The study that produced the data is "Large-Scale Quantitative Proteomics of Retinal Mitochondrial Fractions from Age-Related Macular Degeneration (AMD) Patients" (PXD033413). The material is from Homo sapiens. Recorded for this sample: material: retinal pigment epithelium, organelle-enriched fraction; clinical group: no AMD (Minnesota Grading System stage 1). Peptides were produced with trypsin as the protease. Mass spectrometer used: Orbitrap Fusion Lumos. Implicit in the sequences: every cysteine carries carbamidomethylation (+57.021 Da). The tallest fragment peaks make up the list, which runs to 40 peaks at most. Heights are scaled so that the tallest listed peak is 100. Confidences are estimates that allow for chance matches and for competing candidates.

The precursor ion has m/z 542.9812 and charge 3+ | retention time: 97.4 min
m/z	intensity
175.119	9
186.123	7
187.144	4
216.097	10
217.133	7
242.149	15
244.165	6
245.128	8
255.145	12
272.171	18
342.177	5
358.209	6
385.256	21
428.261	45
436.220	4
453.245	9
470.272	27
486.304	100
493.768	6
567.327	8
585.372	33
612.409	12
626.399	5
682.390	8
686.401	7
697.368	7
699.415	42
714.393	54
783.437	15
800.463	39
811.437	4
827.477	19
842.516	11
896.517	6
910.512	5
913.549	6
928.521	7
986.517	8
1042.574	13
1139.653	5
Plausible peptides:
#1 KNNLPFLTNVTLPR | 99%
Theoretical neutral mass: 1625.9253 Da
Error: -2.2 ppm
Explained intensity: 79%
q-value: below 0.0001
Source protein: Acyl-CoA:lysophosphatidylglycerol acyltransferase 1 (LPGAT1, Q92604)
Residues: 201-214
Organism: Homo sapiens
Measured neutral mass: 1625.922 Da
Annotated peaks: y(1) at 175.119, y(2) at 272.171, y(3) at 385.256, y(4) at 486.304, y(5) at 585.372, y(6) at 699.415, y(7) at 800.463, y(8) at 913.549, b(4) at 470.272, b(5) at 567.327, b(6) at 714.393, b(7) at 827.477, b(8) at 928.521, b(9) at 1042.574, y(2)-NH3 at 255.145, y(6)-NH3 at 682.390, y(7)-NH3 at 783.437, y(8)-NH3 at 896.517, y(10)-H2O at 1139.653, b(4)-NH3 at 453.245, b(6)-NH3 at 697.368, b(8)-H2O at 910.512, a(6) at 686.401, internal TN at 216.097, internal PF-CO at 217.133, internal PF at 245.128, internal NNL at 342.177